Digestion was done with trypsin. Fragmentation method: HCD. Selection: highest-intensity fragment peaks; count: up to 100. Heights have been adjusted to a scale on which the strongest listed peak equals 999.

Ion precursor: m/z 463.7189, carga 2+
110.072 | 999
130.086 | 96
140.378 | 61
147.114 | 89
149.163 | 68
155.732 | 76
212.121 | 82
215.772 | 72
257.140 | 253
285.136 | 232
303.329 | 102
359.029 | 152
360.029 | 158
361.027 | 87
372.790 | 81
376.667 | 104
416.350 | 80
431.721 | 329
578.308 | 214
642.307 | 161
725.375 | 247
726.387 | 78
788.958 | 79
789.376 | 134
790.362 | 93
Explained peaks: 147.114 -> y1, 642.307 -> y6, 789.376 -> y7, 285.136 -> b2, 130.086 -> y1-NH3, 578.308 -> y6-CH4SO, 725.375 -> y7-CH4SO, 257.140 -> a2, 431.721 -> p-CH4SO²⁺, 110.072 -> Imm-H
Top hit: HFGM[Oxidation]GPHK
Match probability: 90%
Mods: oxidation on M4
Elemental formula: C41H59N13O10S
Cleavages seen: 3 of 7
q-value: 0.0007
Residues the ladder does not order: G3-H7